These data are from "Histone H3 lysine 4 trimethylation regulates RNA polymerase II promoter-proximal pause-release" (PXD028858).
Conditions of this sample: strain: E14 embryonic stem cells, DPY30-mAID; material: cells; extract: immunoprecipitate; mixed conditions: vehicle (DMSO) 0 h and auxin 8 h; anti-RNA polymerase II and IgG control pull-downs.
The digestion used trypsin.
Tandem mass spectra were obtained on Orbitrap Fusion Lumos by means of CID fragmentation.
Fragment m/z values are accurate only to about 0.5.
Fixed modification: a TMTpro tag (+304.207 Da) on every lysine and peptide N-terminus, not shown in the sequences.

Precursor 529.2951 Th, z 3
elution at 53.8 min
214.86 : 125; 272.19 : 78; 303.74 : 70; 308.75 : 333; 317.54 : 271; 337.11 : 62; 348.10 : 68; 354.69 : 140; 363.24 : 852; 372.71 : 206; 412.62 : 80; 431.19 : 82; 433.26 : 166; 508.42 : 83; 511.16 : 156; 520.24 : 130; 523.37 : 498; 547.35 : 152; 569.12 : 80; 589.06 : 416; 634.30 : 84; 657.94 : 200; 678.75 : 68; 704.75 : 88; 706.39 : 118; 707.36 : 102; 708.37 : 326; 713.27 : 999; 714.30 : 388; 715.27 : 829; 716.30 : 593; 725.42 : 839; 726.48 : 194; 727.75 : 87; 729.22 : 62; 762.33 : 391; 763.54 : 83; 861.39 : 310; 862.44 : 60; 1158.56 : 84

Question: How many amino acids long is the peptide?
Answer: Its length is 11 residues.

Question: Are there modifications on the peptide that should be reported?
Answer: None.

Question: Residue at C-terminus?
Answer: R, that is, arginine.

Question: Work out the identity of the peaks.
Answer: y2 at 272.19, y3²⁺ at 214.86, y6 at 725.42, y6²⁺ at 363.24, y7²⁺ at 412.62, y9²⁺ at 520.24, b1 at 433.26, b2 at 547.35, b3 at 634.30, b4 at 762.33, b5 at 861.39, b5²⁺ at 431.19, b8 at 1158.56, b9²⁺ at 657.94, b10²⁺ at 706.39, y6-NH3²⁺ or y6-H2O²⁺ at 354.69, parent-H2O³⁺ at 523.37, y6 iso1 at 726.48, b5 iso1 at 862.44

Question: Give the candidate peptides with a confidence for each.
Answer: {"QNSQVPAERPR": "99%"}